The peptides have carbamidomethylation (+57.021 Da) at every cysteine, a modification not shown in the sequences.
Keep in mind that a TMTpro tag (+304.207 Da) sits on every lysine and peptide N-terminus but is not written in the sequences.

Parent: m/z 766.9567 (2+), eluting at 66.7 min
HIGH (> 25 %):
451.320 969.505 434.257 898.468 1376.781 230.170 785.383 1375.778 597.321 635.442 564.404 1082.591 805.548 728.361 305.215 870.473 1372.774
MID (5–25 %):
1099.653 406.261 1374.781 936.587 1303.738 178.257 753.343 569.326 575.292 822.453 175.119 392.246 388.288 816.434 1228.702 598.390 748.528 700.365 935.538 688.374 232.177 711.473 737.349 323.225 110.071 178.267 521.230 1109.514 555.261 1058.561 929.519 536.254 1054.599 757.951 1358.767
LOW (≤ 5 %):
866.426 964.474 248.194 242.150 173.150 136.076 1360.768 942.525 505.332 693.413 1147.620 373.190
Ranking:
  EYMGLAIK - very high
PTMs: only the fixed ones
Formula: C58[13C]14H119N11[15N]4O18S
Calculated monoisotopic mass: 1531.8929 Da
Mass error: +3.9 ppm
Intensity explained: 62%
Bond coverage: 7 of 7
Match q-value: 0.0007
Observed mass: 1531.899 Da
Fragment matches: y_1 (451.320); b_6 (969.505); b_1 (434.257); b_5 (898.468); b_4 (785.383); b_2 (597.321); y_3 (635.442); y_2 (564.404); b_7 (1082.591); y_5 (805.548); b_3 (728.361); whole tag (305.215); a_5 (870.473); y_7 (1099.653); a_1 (406.261); y_6 (936.587); a_2 (569.326); y_4 (748.528); a_3 (700.365); a_7 (1054.599); precursor-H2O++ (757.951); GLA internal (242.150); imm Y (136.076); MGLA internal (373.190)

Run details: Species of origin: Mus musculus. Sample details: material: heart. Peptides were generated by digestion with trypsin. Spectra from Orbitrap Fusion Lumos, fragmentation method HCD.